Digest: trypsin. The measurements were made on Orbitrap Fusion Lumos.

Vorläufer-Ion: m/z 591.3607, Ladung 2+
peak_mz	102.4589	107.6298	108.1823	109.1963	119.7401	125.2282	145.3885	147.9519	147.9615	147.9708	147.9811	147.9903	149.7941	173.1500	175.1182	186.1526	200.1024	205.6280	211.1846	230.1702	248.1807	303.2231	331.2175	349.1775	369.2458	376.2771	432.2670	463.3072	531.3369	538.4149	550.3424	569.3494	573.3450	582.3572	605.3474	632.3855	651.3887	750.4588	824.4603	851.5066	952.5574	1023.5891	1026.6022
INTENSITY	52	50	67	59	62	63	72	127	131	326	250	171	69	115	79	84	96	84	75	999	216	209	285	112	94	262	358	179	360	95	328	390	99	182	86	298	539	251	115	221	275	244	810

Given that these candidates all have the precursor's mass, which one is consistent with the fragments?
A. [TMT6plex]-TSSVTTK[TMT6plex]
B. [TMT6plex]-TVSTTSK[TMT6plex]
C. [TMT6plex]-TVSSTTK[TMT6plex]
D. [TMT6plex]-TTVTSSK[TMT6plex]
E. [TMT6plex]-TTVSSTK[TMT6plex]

It's D: [TMT6plex]-TTVTSSK[TMT6plex].

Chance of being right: 99%
Peak assignments: 230.1702: whole tag, 303.2231: a1, 331.2175: b1, 376.2771: y1, 432.2670: b2, 463.3072: y2, 531.3369: b3, 550.3424: y3, 582.3572: prec-18^2, 632.3855: b4, 651.3887: y4, 750.4588: y5, 851.5066: y6